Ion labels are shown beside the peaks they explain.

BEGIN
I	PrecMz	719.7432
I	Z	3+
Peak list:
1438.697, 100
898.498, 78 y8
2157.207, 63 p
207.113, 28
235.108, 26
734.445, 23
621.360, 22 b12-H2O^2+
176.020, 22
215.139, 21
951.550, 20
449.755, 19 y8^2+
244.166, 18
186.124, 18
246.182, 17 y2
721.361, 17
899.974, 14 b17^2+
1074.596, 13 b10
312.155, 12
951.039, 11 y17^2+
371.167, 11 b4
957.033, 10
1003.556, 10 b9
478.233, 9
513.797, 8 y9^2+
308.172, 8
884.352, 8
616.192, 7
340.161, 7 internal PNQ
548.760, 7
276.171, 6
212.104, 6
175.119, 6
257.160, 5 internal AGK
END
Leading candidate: AGQNVLH[+57.0215]ILAGKPNQAEIVK
Match confidence: speculative

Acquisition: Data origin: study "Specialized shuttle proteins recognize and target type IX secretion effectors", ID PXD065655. Organism: Flavobacterium johnsoniae. The sample: strain: CJ1827 (streptomycin-resistant derivative of ATCC 17061); material: cell lysate; medium: Casitone Yeast Extract (CYE); extract: anti-GFP co-immunoprecipitation after DSSO cross-linking. Digestion protease: trypsin. Spectra were acquired on Q Exactive Plus. Note that fragments of known charge are reported as if singly charged.